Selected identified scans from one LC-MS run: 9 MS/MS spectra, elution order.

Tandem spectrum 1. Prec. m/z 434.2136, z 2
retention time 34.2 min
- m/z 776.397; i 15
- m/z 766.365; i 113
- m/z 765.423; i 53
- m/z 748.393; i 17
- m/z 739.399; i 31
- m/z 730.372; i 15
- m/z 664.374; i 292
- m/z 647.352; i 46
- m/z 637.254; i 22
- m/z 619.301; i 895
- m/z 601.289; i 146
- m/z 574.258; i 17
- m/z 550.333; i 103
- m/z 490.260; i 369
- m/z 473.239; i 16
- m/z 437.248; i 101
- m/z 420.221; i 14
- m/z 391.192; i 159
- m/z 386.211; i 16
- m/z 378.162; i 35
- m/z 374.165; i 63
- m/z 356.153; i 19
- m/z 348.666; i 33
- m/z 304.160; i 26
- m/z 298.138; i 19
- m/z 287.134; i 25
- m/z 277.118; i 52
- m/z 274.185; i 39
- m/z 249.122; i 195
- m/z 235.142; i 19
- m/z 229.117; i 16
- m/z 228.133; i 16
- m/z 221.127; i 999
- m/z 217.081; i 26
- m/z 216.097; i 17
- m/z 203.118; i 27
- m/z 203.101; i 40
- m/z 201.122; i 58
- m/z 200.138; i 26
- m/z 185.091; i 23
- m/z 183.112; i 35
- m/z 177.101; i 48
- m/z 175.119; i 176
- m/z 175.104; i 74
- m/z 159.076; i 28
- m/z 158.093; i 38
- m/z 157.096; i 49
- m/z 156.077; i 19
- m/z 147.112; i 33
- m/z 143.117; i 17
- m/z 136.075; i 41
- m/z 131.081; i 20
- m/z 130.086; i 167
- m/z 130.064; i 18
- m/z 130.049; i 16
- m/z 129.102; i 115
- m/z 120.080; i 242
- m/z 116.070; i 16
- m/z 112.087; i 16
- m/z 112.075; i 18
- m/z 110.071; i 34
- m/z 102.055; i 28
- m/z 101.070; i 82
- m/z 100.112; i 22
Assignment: TFEVSER
Confidence in the match: firm
Other candidates: none close
Assignments: a2 221.127, y5 619.301, y4 490.260, immonium F 120.080, b2 249.122, y1 175.119, y3 391.192, y5-H2O 601.289, y6 766.365, y3-NH3 374.165, internal EV-CO 201.122, internal FE 277.118, y1-NH3 158.093, b3 378.162, immonium E 102.055, internal SE 217.081, y2 304.160, y2-NH3 287.134, internal EV 229.117, immonium R-NH3 112.087

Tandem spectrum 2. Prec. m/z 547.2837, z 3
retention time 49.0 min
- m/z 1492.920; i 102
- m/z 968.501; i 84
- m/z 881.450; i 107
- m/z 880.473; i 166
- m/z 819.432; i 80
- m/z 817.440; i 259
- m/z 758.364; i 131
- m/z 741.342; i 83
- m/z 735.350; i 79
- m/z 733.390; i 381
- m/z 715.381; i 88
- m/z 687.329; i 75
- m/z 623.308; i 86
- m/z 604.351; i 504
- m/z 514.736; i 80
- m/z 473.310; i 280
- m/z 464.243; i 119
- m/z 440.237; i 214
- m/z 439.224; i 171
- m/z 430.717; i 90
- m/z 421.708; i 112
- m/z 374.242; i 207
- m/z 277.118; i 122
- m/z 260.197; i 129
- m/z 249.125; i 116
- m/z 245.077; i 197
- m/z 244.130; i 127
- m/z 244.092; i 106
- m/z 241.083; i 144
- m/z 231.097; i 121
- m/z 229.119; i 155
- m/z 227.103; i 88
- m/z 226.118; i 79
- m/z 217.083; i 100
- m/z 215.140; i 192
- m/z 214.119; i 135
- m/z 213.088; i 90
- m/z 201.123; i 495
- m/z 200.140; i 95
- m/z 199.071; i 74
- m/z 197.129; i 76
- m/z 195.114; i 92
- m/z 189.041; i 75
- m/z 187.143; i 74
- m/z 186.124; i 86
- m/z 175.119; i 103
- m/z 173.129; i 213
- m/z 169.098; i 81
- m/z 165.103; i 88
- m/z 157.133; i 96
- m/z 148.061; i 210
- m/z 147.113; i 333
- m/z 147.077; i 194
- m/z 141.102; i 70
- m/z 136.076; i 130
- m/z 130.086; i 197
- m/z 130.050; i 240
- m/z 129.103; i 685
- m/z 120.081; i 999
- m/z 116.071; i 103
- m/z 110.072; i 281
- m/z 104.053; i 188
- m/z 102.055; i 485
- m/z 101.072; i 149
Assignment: KKQEDEFEMVNLK with an M+2 precursor
Confidence in the match: firm
Other candidates: none close
Assignments: immonium F 120.081, b2(2+) 129.103, y5 604.351, immonium E 102.055, y6 733.390, y1 147.113, y4 473.310, y3 374.242, y1-NH3 130.086, immonium M 104.053, immonium Q 101.072, b6 758.364, y2 260.197, y6-H2O 715.381, b6-NH3 741.342

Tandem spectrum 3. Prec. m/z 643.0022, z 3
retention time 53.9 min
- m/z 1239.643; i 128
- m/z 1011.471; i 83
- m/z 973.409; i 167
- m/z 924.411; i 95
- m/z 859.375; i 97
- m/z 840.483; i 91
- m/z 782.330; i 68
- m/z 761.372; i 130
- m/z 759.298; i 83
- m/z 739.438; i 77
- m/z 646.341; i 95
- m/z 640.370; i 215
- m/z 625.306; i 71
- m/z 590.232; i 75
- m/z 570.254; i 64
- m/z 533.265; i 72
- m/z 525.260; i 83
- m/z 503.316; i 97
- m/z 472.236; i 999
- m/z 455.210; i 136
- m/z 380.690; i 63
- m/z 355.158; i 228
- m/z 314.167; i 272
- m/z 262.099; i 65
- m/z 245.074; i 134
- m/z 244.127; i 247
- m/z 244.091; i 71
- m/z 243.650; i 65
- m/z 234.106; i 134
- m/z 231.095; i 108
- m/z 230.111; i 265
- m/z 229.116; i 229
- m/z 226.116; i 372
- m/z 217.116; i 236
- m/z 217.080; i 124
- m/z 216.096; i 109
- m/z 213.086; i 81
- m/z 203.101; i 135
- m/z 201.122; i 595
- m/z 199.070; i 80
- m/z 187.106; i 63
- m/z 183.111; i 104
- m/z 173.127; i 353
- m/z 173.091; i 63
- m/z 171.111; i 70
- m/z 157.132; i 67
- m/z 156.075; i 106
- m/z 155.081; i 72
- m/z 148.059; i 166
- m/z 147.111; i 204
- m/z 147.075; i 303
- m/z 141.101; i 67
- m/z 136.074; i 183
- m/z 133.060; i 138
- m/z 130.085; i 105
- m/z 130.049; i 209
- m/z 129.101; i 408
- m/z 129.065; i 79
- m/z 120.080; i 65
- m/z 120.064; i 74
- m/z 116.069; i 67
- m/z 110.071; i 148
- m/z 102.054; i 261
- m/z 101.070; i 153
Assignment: KDGSAEVGDNLTVHGVSLK with an M+1 precursor
Confidence in the match: firm
Other candidates: none close
Assignments: y1-H2O 129.101, b2-H2O 226.116, b5(2+) 230.111, immonium E 102.054, b2 244.127, y6 640.370, y1 147.111, b10 973.409, immonium H 110.071, y12 1239.643, internal GSA 216.096, y1-NH3 130.085, y5 503.316, b9 859.375, y8 840.483, y7 739.438, y5-NH3(2+) 243.650

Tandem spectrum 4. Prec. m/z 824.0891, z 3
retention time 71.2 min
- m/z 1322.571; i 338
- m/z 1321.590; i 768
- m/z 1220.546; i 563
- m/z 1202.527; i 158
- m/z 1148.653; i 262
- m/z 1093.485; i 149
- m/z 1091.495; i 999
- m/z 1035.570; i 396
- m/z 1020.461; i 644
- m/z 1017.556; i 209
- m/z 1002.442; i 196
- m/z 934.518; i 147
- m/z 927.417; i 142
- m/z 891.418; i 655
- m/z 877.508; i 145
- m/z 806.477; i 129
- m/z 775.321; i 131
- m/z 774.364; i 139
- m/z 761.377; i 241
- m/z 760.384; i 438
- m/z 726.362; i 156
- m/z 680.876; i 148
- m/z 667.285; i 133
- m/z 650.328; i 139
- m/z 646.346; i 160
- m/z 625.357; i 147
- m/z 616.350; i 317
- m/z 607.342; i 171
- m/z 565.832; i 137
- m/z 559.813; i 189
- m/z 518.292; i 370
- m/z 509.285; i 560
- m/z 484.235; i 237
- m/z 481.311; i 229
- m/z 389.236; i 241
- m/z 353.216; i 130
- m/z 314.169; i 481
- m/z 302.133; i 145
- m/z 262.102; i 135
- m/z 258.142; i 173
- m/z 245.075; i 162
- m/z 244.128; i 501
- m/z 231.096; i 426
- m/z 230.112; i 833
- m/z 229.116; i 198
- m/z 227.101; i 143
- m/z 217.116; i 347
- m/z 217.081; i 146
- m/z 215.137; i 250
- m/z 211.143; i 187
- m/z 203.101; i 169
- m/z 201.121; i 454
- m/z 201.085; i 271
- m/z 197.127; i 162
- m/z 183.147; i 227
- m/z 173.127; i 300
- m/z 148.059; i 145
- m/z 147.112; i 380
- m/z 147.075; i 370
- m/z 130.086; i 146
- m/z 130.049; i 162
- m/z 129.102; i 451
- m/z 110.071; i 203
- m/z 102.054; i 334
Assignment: LPAAKPVEAGTLTEAEMNQELEK with an M+1 precursor
Confidence in the match: firm
Other candidates: none close
Assignments: y9 1091.495, internal AGT 230.112, y11 1321.590, y7 891.418, y8 1020.461, y10 1220.546, b11-H2O(2+) 509.285, internal VE-CO 201.121, y1-H2O 129.102, y6 760.384, internal TE 231.096, b11 1035.570, y1 147.112, b11(2+) 518.292, immonium E 102.054, b13-H2O(2+) 616.350, internal EA 201.085, b12 1148.653, internal TL 215.137, y3 389.236, b5 481.311, a2 183.147, b11-H2O 1017.556, internal VE 229.116, y8-H2O 1002.442, b2 211.143, y2-H2O 258.142, internal TE-CO 203.101, internal PV 197.127, y5 646.346, y10-H2O 1202.527, b14-H2O(2+) 680.876, b13(2+) 625.357, b10 934.518, y1-NH3 130.086, internal TEA 302.133, b9 877.508, b12-H2O(2+) 565.832, b4 353.216, b8 806.477

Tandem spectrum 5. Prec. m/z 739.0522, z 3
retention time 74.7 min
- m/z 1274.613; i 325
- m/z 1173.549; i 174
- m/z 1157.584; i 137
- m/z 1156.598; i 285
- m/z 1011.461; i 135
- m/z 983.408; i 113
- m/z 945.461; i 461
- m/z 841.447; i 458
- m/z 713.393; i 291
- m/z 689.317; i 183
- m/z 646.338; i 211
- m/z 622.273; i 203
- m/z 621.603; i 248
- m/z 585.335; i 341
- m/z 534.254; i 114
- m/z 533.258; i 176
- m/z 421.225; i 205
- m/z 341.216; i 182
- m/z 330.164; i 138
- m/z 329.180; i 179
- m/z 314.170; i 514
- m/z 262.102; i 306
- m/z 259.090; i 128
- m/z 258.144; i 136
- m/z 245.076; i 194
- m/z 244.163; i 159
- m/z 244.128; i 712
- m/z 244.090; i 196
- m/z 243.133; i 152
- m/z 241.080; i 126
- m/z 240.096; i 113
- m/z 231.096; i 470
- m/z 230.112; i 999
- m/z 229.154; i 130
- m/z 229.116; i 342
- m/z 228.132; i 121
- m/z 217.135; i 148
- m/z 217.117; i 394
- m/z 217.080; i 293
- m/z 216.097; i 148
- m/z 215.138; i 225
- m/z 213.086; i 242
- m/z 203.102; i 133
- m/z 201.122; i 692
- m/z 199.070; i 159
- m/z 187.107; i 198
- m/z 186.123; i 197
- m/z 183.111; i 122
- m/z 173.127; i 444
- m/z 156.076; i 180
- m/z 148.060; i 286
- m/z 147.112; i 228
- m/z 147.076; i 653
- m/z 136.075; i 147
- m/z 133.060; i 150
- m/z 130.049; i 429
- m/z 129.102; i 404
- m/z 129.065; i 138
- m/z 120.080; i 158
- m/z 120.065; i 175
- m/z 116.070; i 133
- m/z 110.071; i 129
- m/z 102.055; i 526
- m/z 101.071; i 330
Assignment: LRDTVQQVTDLGNQLEQEK with an M+1 precursor
Confidence in the match: firm
Other candidates: none close
Assignments: immonium E 102.055, y8 945.461, b7 841.447, y1-H2O 129.102, b5 585.335, immonium Q 101.071, y11 1274.613, b6 713.393, b10 1156.598, y1 147.112, y5 646.338, b7(2+) 421.225, y4 533.258, y2-H2O 258.144

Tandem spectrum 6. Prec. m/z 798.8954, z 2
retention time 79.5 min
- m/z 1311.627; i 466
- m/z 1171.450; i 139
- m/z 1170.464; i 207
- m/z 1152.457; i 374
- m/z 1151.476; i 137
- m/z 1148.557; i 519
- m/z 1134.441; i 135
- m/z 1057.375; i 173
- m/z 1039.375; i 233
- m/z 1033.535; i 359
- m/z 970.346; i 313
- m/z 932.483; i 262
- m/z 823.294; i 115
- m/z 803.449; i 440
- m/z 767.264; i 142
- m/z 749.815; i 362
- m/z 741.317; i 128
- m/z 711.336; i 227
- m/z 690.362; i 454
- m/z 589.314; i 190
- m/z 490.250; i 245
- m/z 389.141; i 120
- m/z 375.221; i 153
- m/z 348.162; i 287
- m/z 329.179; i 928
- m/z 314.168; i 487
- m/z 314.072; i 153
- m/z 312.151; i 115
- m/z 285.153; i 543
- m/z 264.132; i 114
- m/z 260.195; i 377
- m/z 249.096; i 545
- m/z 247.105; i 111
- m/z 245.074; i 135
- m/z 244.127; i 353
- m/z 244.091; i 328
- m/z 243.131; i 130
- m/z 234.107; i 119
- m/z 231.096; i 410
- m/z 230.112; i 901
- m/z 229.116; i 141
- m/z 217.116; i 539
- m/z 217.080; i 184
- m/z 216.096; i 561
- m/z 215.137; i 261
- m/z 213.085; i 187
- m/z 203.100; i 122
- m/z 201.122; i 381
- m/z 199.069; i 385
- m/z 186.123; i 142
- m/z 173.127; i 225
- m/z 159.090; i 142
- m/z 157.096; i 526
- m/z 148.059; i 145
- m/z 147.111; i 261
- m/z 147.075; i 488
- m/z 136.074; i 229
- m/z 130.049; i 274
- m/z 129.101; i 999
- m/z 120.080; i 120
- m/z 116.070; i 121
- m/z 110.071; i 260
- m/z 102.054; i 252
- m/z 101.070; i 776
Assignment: GVQYDTELTVDDLK with an M+1 precursor
Confidence in the match: firm
Other candidates: none close
Assignments: a2 129.101, immonium Q 101.070, b3 285.153, b2 157.096, y10 1148.557, y11 1311.627, y6 690.362, y7 803.449, y2 260.195, y9 1033.535, y8 932.483, y1 147.111, immonium E 102.054, y4 490.250, immonium Y 136.074, y12-H2O(2+) 711.336, y5 589.314, y3 375.221

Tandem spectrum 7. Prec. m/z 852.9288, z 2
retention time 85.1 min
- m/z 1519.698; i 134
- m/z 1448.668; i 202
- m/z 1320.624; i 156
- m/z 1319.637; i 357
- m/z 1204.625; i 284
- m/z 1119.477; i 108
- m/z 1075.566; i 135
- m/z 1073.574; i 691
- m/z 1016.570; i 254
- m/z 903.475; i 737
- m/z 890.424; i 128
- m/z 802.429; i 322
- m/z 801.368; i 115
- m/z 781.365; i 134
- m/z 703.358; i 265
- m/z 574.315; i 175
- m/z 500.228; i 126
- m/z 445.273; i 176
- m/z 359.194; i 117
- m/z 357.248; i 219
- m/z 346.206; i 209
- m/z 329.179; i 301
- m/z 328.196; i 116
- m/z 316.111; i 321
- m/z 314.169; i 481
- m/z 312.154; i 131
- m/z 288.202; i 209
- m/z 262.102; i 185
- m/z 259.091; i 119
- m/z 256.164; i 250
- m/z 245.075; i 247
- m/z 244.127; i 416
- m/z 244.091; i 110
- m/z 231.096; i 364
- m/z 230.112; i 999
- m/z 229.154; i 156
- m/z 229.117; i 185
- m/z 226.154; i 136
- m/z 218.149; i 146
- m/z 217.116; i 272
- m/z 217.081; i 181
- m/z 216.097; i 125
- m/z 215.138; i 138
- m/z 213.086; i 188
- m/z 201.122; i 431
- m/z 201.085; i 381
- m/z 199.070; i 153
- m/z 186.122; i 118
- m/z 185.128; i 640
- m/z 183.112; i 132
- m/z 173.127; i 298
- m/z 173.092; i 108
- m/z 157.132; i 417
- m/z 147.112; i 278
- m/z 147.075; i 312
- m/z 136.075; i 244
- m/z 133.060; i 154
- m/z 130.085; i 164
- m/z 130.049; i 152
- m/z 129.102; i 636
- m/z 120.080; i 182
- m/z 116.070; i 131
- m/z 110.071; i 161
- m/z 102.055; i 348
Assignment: ALAEDMGLTVEEVQAK with an M+1 precursor
Confidence in the match: firm
Other candidates: none close
Assignments: y8 903.475, y10 1073.574, b2 185.128, y1-H2O 129.102, internal LAE 314.169, y2-NH3 201.122, a2 157.132, internal AE 201.085, internal EE-CO 231.096, y12 1319.637, immonium E 102.055, y7 802.429, internal AED 316.111, y3-NH3 329.179, y11 1204.625, y1 147.112, y6 703.358, y9 1016.570, b3 256.164, internal ED 245.075, y3 346.206, y13 1448.668, internal VE 229.117, internal ED-CO 217.081, y4 445.273, y5 574.315, y1-NH3 130.085, y2 218.149, internal LT 215.138, y14 1519.698, b5 500.228, internal EE 259.091, y3-H2O 328.196, b8 801.368, internal AE-CO 173.092

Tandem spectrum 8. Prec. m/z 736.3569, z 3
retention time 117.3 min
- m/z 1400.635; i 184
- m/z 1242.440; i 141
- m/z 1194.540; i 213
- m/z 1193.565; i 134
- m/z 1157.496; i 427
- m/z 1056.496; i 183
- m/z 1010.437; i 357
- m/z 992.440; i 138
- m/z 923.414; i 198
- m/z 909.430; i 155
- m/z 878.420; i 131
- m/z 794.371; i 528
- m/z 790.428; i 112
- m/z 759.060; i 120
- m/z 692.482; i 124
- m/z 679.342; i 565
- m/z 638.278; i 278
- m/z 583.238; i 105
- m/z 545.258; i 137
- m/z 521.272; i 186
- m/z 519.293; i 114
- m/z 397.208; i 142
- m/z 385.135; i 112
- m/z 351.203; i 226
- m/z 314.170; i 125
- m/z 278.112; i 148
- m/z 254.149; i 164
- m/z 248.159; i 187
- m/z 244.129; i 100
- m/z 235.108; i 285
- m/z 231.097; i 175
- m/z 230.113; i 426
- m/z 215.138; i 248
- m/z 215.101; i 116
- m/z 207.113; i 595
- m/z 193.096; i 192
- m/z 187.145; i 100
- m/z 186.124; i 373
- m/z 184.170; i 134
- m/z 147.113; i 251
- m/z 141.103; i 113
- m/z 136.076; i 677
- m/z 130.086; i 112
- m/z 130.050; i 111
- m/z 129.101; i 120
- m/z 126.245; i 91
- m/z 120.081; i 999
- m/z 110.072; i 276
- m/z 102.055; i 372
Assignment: AYSTIGTILEFSEDGTSWTK with an M+1 precursor
Confidence in the match: good
Other candidates: none close
Assignments: immonium F 120.081, immonium Y 136.076, a2 207.113, y6 679.342, y7 794.371, y10 1157.496, immonium E 102.055, y9 1010.437, b2 235.108, y1 147.113, internal TI 215.138, y8 923.414, y2 248.159, y4 521.272, y9-H2O 992.440, y1-H2O 129.101, y1-NH3 130.086, internal TI-CO 187.145

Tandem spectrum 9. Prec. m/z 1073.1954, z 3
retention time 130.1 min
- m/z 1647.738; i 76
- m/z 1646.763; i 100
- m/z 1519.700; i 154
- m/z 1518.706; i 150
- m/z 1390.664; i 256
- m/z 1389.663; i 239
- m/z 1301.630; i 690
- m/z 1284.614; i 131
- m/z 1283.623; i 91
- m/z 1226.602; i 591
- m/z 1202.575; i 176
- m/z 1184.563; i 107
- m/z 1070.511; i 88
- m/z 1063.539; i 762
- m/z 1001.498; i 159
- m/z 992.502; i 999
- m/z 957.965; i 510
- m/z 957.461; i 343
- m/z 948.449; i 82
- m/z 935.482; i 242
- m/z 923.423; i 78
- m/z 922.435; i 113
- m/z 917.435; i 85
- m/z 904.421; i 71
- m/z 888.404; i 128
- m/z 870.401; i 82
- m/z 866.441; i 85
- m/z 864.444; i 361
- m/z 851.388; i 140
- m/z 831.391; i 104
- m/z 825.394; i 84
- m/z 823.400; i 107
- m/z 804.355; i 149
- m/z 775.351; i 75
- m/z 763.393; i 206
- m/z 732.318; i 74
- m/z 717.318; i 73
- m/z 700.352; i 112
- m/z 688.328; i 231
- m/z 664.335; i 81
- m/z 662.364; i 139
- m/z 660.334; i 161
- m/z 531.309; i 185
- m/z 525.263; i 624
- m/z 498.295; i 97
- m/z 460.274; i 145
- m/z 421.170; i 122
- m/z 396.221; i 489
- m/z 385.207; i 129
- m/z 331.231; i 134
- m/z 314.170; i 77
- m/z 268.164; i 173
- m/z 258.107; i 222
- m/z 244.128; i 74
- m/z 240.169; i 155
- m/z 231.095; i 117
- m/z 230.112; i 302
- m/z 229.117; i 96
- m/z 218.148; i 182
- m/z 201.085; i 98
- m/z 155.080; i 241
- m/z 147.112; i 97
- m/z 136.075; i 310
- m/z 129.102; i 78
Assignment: VGVEISDMGLSNVPGIQEYYAGATTMAEIAK with an M+3 precursor
Confidence in the match: firm
Other candidates: none close
Assignments: y10 992.502, y11 1063.539, b13 1301.630, internal PGIQE 525.263, y12 1226.602, y18(2+) 13C 957.965, internal PGIQ 396.221, y8 864.444, y18(2+) 957.461, immonium Y 136.075, internal GAT 230.112, y13 13C 1390.664, y9 935.482, internal PG 155.080, y13 1389.663, internal PGIQEY 688.328, internal QE 258.107, y7 763.393, y5 531.309, y2 218.148, b12 1202.575, internal PGI 268.164, b10 1001.498, y14 13C 1519.700, y14 1518.706, y4 460.274, y3 331.231, b13-NH3 1284.614, b4 385.207, b9 888.404, internal QEY 421.170, b7 700.352, b12-H2O 1184.563, b8 831.391, y15 1646.763, internal AE 201.085, y1 147.112, b5 498.295, internal VE 229.117, b13-H2O 1283.623, b11-H2O 1070.511, y18-H2O(2+) 948.449, b9-H2O 870.401, a2 129.102, internal AEI 314.170

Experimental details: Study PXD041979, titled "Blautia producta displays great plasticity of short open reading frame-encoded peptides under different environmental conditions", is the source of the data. The material is from Blautia producta ATCC 27340 = DSM 2950. Recorded for this sample: strain: DSM 2950; genome: CP039126; material: cells; time: exponential phase; medium: YCFA; extract: low-molecular-weight fraction, basic depletion (ACN/TEAB). Digest: trypsin. How were the ions fragmented? By HCD.